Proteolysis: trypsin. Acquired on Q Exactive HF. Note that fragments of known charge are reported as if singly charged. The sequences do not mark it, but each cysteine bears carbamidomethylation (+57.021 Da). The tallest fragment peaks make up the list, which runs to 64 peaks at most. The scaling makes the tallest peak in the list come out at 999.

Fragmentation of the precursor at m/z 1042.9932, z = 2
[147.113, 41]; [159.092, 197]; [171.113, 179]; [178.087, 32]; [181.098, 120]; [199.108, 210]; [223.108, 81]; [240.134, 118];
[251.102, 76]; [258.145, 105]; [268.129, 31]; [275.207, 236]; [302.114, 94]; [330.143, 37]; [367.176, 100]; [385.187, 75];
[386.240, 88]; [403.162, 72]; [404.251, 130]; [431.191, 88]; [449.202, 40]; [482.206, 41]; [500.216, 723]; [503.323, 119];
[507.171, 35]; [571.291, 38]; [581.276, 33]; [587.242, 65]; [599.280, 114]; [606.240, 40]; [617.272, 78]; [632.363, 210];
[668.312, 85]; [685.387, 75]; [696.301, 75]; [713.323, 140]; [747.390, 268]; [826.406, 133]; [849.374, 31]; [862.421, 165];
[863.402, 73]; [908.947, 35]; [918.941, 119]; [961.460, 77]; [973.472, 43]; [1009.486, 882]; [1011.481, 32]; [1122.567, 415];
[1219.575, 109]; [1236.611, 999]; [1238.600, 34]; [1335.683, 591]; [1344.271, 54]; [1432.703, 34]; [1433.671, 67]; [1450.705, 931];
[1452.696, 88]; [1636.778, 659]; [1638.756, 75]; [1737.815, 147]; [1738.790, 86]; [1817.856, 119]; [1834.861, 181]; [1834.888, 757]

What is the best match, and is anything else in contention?
1. YSPTWDVNIFDDEVEKK	0.99

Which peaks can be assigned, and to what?
y10 1236.61 | y12 1450.71 | y8 1009.49 | y15 1834.89 | int. PTWD 500.22 | y13 1636.78 | y11 1335.68 | y9 1122.57 | y6 747.39 | y2 275.21 | int. PT 199.11 | y5 632.36 | Imm-W 159.09 | int. PT-CO 171.11 | y7 862.42 | y14 1737.82 | int. PTWDVN 713.32 | y3 404.25 | int. PT-H2O 181.10 | y4 503.32 | y15-NH3 1817.86 | int. EK-H2O 240.13 | int. PTWDV 599.28 | y10-NH3 1219.58 | int. EK 258.15 | int. PTW-H2O 367.18 | int. WD 302.11 | y3-H2O 386.24 | b4-H2O 431.19 | a2 223.11 | b5-H2O 617.27 | y16^2+ 961.46 | b2 251.10 | int. PTW 385.19 | int. TWD 403.16 | y12-NH3 1433.67 | y1 147.11 | b4 449.20 | b3-H2O 330.14 | int. FDDE 507.17 | y15-H2O^2+ 908.95 | y12-H2O 1432.70 | b7 849.37

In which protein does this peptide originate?
NADP-dependent oxidoreductase domain-containing protein (VDGE_30692, A0A444RKT9), residues 306 to 322; it is shared, with other genes numbering 1.

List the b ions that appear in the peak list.
b2, b4 and b7.

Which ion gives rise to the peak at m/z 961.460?
At m/z 961.460 the ion is y16^2+, which denotes the last 16 residues (SPTWDVNIFDDEVEKK), charge 2+.

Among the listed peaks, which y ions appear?
y1, y2, y3, y4, y5, y6, y7, y8, y9, y10, y11, y12, y13, y14, y15 and y16.